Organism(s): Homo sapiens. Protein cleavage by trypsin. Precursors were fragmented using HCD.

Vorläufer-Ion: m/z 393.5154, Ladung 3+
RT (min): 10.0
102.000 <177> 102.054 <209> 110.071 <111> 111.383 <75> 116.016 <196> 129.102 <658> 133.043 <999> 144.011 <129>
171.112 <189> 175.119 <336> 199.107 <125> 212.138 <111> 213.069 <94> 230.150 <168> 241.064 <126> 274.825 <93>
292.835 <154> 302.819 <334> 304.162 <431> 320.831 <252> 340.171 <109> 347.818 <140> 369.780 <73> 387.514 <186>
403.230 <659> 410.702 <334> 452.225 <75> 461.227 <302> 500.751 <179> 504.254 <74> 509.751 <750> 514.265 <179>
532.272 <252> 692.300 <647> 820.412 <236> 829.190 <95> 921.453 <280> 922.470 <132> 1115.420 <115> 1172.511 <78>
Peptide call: C[Carbamidomethyl]PTKC[Carbamidomethyl]EVER, probability 99%
Formula: C46H79N15O17S2; Monoisotopic mass: 1177.5220 Da; Mass error: +2.0 ppm; Bonds covered: 8 of 8; Organism: Homo sapiens; Order not fixed by the main ion series: none
Explained peaks: y1 at 175.119 | y2 at 304.162 | y3 at 403.230 | y4 at 532.272 | y5 at 692.300 | y6++ at 410.702 | y7 at 921.453 | y7++ at 461.227 | y8++ at 509.751 | y8+++ at 340.171 | y4-H2O at 514.265 | y7-H2O++ at 452.225 | y8-H2O++ at 500.751 | a1 at 133.043 | p-H2O+++ at 387.514 | int. PT-CO at 171.112 | int. PT at 199.107 | int. TK-H2O at 212.138 | int. TK at 230.150 | imm E at 102.054